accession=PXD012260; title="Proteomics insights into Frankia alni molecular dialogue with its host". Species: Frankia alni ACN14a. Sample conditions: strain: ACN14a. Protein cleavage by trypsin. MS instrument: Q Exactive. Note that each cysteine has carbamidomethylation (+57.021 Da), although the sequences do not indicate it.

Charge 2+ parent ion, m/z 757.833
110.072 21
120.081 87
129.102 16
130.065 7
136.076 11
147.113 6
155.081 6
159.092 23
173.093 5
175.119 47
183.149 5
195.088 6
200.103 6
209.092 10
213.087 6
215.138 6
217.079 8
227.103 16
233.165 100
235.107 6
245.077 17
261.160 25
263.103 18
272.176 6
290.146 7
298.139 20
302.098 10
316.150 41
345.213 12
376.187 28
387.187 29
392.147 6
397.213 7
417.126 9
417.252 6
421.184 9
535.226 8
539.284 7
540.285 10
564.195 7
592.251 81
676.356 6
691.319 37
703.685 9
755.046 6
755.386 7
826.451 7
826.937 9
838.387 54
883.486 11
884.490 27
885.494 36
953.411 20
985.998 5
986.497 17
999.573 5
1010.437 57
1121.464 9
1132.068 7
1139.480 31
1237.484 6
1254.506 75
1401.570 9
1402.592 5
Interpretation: LFDEGDFVGNMDR
Match confidence: confident, 99%
Other candidates: -
Modified residues: none | Explained intensity: 62% | Bonds covered: 12 of 12 | Protein: Terpene synthesis protein (FRAAL5491, Q0REI6) | Precursor neutral mass: 1513.651 Da | Stretches of unproven order: none
Marked peaks: imm. F at 120.081 | y1 at 175.119 | a2 at 233.165 | internal-FD-CO at 235.107 | internal-DE at 245.077 | b2 at 261.160 | internal-FD at 263.103 | y2 at 290.146 | internal-DEG at 302.098 | b3 at 376.187 | internal-FDE at 392.147 | internal-DEGD at 417.126 | y3 at 421.184 | y4 at 535.226 | y5 at 592.251 | y6 at 691.319 | y7 at 838.387 | y8 at 953.411 | y9 at 1010.437 | y10-H2O at 1121.464 | y10 at 1139.480 | y11-NH3 at 1237.484 | y11 at 1254.506 | y12 at 1401.570